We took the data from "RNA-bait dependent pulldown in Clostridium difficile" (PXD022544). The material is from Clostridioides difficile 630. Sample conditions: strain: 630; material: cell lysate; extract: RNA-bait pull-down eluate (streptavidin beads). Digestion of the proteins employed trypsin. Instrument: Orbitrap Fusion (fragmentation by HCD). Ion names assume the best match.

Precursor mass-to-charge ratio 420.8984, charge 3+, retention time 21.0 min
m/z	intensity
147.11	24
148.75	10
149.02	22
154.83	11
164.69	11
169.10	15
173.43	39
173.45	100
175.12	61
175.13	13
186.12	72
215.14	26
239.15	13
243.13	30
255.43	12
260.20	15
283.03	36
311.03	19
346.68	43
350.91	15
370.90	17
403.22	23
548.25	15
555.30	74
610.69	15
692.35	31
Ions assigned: y1 at 175.12, a2 at 186.12, y6²⁺ at 346.68, y7²⁺ at 403.22, y5 at 555.30, y6 at 692.35
Proposed peptides: {"NVLELHGSVHR": "strong"}
Modified residues: none
Chemical formula: C54H89N19O16
Error: -0.1 ppm
Share of listed intensity explained: 40%
Precursor neutral mass: 1259.673 Da
Order not shown by the fragments: N1-E4, G7-H10